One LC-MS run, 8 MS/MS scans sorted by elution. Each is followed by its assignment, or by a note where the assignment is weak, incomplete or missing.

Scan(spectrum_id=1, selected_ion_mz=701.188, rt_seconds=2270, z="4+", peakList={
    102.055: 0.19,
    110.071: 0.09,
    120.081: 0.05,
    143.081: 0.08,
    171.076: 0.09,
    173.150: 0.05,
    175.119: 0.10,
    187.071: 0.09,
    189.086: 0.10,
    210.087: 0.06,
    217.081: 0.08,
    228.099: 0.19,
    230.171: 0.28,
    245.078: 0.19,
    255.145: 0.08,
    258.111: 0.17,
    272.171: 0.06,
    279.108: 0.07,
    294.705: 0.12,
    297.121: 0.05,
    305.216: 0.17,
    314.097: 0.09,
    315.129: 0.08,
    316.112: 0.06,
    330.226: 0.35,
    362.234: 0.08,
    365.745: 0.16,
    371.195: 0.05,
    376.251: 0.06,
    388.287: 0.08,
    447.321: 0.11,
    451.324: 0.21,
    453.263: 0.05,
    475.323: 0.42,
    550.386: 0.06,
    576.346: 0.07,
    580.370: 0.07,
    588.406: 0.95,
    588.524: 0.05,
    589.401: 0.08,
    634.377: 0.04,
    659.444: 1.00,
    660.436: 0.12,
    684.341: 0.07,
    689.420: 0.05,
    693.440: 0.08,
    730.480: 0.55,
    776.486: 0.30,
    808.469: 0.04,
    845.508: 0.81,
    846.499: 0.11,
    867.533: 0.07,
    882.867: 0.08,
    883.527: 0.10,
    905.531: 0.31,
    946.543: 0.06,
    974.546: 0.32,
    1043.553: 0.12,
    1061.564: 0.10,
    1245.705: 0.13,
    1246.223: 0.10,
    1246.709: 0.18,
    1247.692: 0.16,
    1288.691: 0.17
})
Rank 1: [TMTpro]-AVK[TMTpro]DELLSEK[TMTpro]PEVK[TMTpro]
Confidence: 90%
Peaks accounted for: imm. E at 102.055, tag ion at 305.216, b1 at 376.251, a2 at 447.321, y1 at 451.324, b2 at 475.323, y2 at 550.386, b5++ at 576.346, b7++ at 689.420, y4 at 776.486

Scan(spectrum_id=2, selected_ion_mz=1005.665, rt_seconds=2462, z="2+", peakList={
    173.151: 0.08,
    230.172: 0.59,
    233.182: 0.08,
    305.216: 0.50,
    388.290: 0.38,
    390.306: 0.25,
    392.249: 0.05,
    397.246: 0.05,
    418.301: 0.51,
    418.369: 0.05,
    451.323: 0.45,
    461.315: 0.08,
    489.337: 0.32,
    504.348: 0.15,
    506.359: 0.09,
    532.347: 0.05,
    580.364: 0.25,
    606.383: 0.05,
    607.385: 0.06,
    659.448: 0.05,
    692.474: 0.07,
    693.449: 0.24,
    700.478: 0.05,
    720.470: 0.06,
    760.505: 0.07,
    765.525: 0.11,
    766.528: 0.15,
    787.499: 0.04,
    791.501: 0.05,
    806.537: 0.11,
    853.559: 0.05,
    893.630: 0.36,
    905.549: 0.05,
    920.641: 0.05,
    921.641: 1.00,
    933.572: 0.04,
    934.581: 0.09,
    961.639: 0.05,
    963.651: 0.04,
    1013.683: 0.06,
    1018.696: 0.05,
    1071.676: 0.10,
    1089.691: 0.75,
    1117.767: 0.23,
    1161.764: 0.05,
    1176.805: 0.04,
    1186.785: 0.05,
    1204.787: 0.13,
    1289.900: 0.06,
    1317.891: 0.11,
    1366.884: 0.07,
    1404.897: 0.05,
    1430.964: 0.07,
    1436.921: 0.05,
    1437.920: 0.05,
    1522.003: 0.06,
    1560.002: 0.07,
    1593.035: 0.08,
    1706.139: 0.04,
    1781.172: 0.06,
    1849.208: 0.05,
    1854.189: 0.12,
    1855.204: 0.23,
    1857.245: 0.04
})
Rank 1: [TMTpro]-IAK[TMTpro]PVSLLEK[TMTpro]
Confidence: 99%
Peaks accounted for: tag ion at 305.216, a1 at 390.306, int(PVSL) at 397.246, b1 at 418.301, y1 at 451.323, b2 at 489.337, int(AK[TMTpro]) at 504.348, y2 at 580.364, b7++ at 659.448, y3 at 693.449, y4 at 806.537, b3 at 921.641, b4 at 1018.696, y7-H2O at 1071.676, y7 at 1089.691, b5 at 1117.767, a6 at 1176.805, b6-H2O at 1186.785, b6 at 1204.787, b7 at 1317.891, b8 at 1430.964, y8 at 1522.003, b9 at 1560.002, y9 at 1593.035

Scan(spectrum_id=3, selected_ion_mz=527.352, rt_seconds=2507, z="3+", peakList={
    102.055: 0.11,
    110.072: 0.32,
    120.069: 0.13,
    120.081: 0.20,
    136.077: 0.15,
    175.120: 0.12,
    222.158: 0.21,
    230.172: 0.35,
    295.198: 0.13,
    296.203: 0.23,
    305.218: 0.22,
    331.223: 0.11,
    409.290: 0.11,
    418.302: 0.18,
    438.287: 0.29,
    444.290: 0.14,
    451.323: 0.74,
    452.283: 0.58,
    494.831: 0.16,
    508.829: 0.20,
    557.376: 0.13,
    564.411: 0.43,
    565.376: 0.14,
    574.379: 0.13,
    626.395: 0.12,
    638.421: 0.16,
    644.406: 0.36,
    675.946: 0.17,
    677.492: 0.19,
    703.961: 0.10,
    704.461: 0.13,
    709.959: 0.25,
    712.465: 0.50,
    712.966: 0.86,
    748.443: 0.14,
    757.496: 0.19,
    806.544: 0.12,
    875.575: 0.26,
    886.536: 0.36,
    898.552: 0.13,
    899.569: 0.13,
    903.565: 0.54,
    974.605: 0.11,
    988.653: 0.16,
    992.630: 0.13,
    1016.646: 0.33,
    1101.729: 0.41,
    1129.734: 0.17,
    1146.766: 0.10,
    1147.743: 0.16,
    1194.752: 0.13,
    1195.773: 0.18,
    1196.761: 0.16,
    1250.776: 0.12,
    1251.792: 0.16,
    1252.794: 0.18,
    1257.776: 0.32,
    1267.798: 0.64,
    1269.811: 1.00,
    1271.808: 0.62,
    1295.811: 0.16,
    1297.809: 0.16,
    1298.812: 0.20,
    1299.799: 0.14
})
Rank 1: [TMTpro]-RLSLELLK[TMTpro]
Confidence: 99%
Peaks accounted for: imm. E at 102.055, tag ion at 305.218, b3++ at 331.223, y1 at 451.323, b5++ at 452.283, y6-H2O++ at 494.831, b6++ at 508.829, b2-NH3 at 557.376, y2 at 564.411, b7++ at 565.376, b3-NH3 at 644.406, y3 at 677.492, b4-NH3 at 757.496, y4 at 806.544, a5 at 875.575, b5-NH3 at 886.536, b5 at 903.565, y6-H2O at 988.653, b6 at 1016.646, y7-H2O at 1101.729, b7 at 1129.734

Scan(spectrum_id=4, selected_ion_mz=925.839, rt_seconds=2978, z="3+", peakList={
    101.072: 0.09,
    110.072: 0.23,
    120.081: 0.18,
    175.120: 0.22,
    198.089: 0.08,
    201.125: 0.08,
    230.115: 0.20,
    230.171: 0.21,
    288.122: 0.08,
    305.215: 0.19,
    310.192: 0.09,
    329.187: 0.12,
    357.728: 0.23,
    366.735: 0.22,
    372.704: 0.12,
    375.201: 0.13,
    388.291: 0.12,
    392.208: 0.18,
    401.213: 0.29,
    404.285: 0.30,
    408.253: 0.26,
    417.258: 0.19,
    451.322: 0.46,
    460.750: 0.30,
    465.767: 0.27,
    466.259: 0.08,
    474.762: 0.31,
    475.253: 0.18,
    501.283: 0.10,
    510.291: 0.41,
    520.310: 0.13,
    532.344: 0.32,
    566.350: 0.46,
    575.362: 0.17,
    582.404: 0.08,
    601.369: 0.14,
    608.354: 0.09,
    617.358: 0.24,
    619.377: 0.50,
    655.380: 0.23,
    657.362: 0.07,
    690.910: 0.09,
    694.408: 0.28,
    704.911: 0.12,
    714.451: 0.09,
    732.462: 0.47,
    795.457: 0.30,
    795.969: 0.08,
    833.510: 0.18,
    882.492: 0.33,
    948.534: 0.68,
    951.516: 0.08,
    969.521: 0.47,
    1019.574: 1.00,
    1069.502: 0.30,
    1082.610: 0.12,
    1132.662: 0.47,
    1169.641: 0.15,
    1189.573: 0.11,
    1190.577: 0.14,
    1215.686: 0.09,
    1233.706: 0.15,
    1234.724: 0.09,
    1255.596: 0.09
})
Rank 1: [TMTpro]-VQSLTDALTQSSASLSSTQDK[TMTpro]
Confidence: 99%
Peaks accounted for: imm. Q at 101.072, int(SL) at 201.125, int(TQ) at 230.115, int(TDA) at 288.122, tag ion at 305.215, b1 at 404.285, y1 at 451.322, b2 at 532.344, y2 at 566.350, b3-H2O at 601.369, b3 at 619.377, y3 at 694.408, b4-H2O at 714.451, b4 at 732.462, y4 at 795.457, b5 at 833.510, y5 at 882.492, b6 at 948.534, y6-H2O at 951.516, y6 at 969.521, b7 at 1019.574, y7 at 1082.610, b8 at 1132.662, y8 at 1169.641, b9-H2O at 1215.686, b9 at 1233.706

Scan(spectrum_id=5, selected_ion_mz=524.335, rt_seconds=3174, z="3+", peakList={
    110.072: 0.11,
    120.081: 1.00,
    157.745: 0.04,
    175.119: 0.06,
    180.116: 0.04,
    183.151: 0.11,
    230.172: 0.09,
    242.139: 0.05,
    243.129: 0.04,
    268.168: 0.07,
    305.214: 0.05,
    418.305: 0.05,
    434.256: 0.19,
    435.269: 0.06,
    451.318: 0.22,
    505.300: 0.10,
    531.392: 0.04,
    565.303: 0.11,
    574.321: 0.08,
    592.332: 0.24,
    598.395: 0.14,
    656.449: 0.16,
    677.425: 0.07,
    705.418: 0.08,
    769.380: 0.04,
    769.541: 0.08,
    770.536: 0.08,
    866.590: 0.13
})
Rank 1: [TMTpro]-EASIPLGILVVR
Confidence: 99%
Peaks accounted for: y1 at 175.119, int(PLG) at 268.168, b1 at 434.256, b2 at 505.300, b3-H2O at 574.321, b3 at 592.332, y6 at 656.449, a4 at 677.425, b4 at 705.418, y7 at 769.541, y8 at 866.590

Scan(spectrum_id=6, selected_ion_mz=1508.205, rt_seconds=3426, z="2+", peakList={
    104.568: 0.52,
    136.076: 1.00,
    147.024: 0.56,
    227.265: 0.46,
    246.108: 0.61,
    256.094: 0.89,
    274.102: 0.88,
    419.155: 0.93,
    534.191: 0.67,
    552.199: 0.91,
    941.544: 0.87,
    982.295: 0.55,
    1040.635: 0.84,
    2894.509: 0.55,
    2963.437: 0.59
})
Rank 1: [Acetyl]-SGSYDEASEEITDSFWEVGNYK[TMTpro]R
Confidence: 60%
Peaks accounted for: imm. Y at 136.076, a3 at 246.108, b3-H2O at 256.094, b3 at 274.102, b4-H2O at 419.155, b5-H2O at 534.191, b5 at 552.199, y5 at 941.544, y6 at 1040.635

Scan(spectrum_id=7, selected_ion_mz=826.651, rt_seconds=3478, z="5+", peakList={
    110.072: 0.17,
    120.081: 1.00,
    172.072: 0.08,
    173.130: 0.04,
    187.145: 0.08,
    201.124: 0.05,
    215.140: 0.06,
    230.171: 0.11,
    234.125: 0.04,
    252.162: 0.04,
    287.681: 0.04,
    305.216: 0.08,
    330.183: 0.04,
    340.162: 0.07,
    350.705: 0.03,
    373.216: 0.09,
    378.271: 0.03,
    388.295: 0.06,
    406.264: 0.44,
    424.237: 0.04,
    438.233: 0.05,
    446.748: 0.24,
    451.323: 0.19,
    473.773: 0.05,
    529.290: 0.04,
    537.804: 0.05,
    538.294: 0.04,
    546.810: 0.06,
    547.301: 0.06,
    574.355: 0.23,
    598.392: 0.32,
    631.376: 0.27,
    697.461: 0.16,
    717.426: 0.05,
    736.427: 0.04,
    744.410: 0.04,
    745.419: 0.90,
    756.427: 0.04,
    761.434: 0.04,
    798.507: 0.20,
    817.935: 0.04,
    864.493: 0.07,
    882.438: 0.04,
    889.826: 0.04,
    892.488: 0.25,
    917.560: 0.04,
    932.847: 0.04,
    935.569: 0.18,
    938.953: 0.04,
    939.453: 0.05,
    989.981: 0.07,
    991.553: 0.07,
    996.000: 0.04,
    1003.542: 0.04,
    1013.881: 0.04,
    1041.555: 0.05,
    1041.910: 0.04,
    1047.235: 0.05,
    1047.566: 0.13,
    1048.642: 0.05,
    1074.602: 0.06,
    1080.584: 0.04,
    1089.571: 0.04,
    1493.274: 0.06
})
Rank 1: [TMTpro]-TPAGNFVTLEEGK[TMTpro]GDLEEYGHDLLHTVFK[TMTpro]
Confidence: 90%
Peaks accounted for: imm. H at 110.072, imm. F at 120.081, int(GN) at 172.072, int(VT-CO) at 173.130, int(TL-CO) at 187.145, int(VT) at 201.124, int(TL) at 215.140, tag ion at 305.216, int(PAGN) at 340.162, a1 at 378.271, b1 at 406.264, y1 at 451.323, b3 at 574.355, y2 at 598.392, b4 at 631.376, y3 at 697.461, a5 at 717.426, b5 at 745.419, y4 at 798.507, a6 at 864.493, b6 at 892.488, y5-H2O at 917.560, y5 at 935.569, b7 at 991.553, b8-H2O at 1074.602

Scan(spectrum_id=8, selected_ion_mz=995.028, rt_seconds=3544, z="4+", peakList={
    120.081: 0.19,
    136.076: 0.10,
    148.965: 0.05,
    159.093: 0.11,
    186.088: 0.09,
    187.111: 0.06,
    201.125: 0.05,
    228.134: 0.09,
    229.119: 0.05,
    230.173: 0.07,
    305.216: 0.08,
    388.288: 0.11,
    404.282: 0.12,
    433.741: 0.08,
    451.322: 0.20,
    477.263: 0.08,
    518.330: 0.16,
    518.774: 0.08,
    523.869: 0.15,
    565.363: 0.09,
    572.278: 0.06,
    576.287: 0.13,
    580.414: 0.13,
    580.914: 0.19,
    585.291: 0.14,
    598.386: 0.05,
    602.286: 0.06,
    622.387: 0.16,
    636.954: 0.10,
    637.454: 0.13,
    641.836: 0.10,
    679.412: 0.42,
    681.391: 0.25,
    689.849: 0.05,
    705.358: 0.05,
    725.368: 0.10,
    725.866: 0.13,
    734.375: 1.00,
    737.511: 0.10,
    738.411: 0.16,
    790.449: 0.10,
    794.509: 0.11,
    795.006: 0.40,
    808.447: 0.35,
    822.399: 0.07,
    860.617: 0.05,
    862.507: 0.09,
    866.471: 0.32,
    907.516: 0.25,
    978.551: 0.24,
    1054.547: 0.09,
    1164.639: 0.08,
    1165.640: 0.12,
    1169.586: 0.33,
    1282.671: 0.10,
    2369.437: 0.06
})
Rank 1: [TMTpro]-VNYGQSTDINAFVGAVSLTAADSNLWAVEGGNK[TMTpro]
Confidence: 99%
Peaks accounted for: imm. F at 120.081, imm. Y at 136.076, imm. W at 159.093, int(GQ) at 186.088, int(SL) at 201.125, int(IN) at 228.134, int(DI) at 229.119, tag ion at 305.216, b1 at 404.282, y1 at 451.322, b2 at 518.330, y2 at 565.363, y3 at 622.387, y4 at 679.412, b3 at 681.391, b4 at 738.411, y5-H2O at 790.449, y5 at 808.447, b5 at 866.471, y6 at 907.516, y7 at 978.551, b7 at 1054.547, y8 at 1164.639, b8 at 1169.586, b9 at 1282.671

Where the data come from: The origin of the sample is Mus musculus. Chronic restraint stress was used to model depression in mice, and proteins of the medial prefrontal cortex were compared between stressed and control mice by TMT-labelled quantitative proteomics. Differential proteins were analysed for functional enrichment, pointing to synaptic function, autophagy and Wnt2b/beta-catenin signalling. The digestion used trypsin. Acquisition was done on Orbitrap Fusion Lumos.